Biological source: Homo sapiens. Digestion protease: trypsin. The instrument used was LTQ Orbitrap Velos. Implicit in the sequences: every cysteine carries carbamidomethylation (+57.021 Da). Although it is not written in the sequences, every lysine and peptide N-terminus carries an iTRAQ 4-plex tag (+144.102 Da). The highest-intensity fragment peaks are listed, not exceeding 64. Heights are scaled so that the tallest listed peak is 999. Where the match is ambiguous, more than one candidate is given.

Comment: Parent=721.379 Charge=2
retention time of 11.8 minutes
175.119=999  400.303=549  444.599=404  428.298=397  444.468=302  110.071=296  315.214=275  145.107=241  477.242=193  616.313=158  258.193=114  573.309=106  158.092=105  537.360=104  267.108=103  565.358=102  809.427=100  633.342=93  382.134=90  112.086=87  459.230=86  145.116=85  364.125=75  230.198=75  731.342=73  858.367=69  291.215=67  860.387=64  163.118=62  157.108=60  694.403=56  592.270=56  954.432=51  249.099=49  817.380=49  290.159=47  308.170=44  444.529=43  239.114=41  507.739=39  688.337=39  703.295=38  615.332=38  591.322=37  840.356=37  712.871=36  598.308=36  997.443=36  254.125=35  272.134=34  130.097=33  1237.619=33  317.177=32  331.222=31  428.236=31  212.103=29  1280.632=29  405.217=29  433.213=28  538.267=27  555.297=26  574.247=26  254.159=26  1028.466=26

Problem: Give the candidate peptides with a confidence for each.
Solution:
1) LGIHEDSTNRR (90%)

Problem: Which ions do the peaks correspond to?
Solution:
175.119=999 [y1]  400.303=549 [a3]  444.599=404 [n/a]  428.298=397 [b3]  444.468=302 [n/a]  110.071=296 [imm(H)]  315.214=275 [b2]  145.107=241 [n/a]  477.242=193 [n/a]  616.313=158 [y5-17]  258.193=114 [b1]  573.309=106 [n/a]  158.092=105 [y1-17]  537.360=104 [a4]  267.108=103 [internal HE]  565.358=102 [b4]  809.427=100 [b6]  633.342=93 [y5]  382.134=90 [internal HED]  112.086=87 [imm(R-17)]  459.230=86 [internal STNR]  145.116=85 [n/a]  364.125=75 [internal HED-18]  230.198=75 [a1]  731.342=73 [y6-17]  858.367=69 [n/a]  291.215=67 [n/a]  860.387=64 [y7-17]  163.118=62 [n/a]  157.108=60 [y1-18]  694.403=56 [b5]  592.270=56 [n/a]  954.432=51 [n/a]  249.099=49 [internal HE-18]  817.380=49 [n/a]  290.159=47 [n/a]  308.170=44 [y5-18^2+]  444.529=43 [n/a]  239.114=41 [internal HE-28]  507.739=39 [y8^2+]  688.337=39 [n/a]  703.295=38 [n/a]  615.332=38 [y5-18]  591.322=37 [n/a]  840.356=37 [n/a]  712.871=36 [p-17^2+]  598.308=36 [n/a]  997.443=36 [y8-17]  254.125=35 [n/a]  272.134=34 [n/a]  130.097=33 [n/a]  1237.619=33 [n/a]  317.177=32 [y5^2+]  331.222=31 [y2]  428.236=31 [y3-17]  212.103=29 [n/a]  1280.632=29 [n/a]  405.217=29 [b6^2+]  433.213=28 [n/a]  538.267=27 [n/a]  555.297=26 [n/a]  574.247=26 [n/a]  254.159=26 [n/a]  1028.466=26 [n/a]

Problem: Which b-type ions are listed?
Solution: b1, b2, b3, b4, b5 and b6.

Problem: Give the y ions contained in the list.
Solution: y1, y2, y5 and y8.

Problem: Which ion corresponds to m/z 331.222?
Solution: You are looking at y2 at m/z 331.222, which corresponds to the last 2 residues (RR), charge 1+.